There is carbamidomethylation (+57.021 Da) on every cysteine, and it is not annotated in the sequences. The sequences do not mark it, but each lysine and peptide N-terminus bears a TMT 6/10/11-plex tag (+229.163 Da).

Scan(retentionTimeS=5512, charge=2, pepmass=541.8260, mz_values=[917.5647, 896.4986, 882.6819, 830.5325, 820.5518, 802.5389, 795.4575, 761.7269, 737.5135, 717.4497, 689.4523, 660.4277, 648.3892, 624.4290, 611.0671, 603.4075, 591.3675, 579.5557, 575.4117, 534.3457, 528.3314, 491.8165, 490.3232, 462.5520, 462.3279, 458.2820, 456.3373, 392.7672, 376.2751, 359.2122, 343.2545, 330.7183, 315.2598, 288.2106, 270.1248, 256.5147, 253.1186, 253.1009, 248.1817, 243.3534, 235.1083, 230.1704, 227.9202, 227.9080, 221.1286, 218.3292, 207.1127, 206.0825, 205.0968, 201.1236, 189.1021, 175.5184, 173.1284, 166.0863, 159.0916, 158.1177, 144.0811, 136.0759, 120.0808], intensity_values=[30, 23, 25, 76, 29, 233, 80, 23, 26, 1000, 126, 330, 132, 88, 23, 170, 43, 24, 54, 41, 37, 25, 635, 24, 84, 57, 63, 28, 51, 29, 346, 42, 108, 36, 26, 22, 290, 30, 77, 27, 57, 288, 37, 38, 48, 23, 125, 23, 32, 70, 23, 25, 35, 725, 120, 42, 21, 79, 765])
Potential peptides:
#1 LFIGGLSF, 99%
Formula: C51[13C]4H84N9[15N]O12 | Calculated monoisotopic mass: 1081.6375 Da | Precursor mass error: -0.0 ppm | Matched intensity: 75% | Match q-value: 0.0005 | Neutral mass: 1081.637 Da | Specificity: one end was not made by the enzyme | Residues the ladder does not order: none
Peak assignments: 717.4497 is b5; 120.0808 is F immonium; 166.0863 is y1; 490.3232 is b2; 343.2545 is b1; 660.4277 is b4; 253.1186 is y2; 230.1704 is intact tag; 802.5389 is a6; 603.4075 is b3; 689.4523 is a5; 315.2598 is a1; 462.3279 is a2; 830.5325 is b6; 201.1236 is internal LS; 235.1083 is y2-H2O; 575.4117 is a3; 173.1284 is internal LS-CO; 917.5647 is b7

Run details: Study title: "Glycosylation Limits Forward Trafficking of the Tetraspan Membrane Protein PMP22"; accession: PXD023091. Material from Homo sapiens was analysed. Recorded for this sample: strain: HEK293; material: cell lysate; treatment: anti-myc co-immunoprecipitation (PMP22 bait); extract: anti-myc immunoprecipitate; method: TMT 6-plex, MudPIT LC-MS/MS. Enzyme used for proteolysis: trypsin. The technique used to fragment the peptides was HCD.